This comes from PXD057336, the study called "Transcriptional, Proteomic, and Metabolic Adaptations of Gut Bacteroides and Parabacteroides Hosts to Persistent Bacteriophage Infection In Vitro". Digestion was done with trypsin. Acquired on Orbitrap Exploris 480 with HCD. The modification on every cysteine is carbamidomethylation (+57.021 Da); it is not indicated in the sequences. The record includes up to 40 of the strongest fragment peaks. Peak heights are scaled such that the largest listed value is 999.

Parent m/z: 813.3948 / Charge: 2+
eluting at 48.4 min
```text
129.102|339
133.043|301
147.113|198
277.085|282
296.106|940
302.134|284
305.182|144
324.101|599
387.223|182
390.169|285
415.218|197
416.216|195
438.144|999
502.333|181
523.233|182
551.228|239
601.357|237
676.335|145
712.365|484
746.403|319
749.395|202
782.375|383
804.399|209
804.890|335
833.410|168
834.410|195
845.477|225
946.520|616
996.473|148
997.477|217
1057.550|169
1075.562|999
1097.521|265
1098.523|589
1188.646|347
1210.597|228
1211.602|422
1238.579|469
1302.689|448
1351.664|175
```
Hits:
1. CYNIETVEDQKVK (prob. 0.99)
Modified residues: only the fixed ones; Formula: C69H112N18O25S; Calculated monoisotopic mass: 1624.7767 Da; Precursor error: -1.0 ppm; Share of listed intensity explained: 52%; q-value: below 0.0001; From protein: Methylmalonyl-CoA epimerase (mce, A0AB37MDU6); Protein positions: 31-43; Order taken from the database: C1-Y2, E8-D9, Q10-V12
Fragment matches:
147.113 → y1 +K
502.333 → y4 +QKV
746.403 → y6 +ED
845.477 → y7 +V
946.520 → y8 +T
1075.562 → y9 +E
1188.646 → y10 +I
1302.689 → y11 +N
324.101 → b2 +CY
438.144 → b3 +N
551.228 → b4 +I
129.102 → y1-H2O
1057.550 → y9-H2O
133.043 → a1
296.106 → a2
523.233 → a4
Likely interfering peptide: M[Oxidation]EISNTSHPFYTGK/2 at m/z 814.37, with b2 277.085, y3 305.182, b3 390.169, y6 712.365, y11 1238.579, y12 1351.664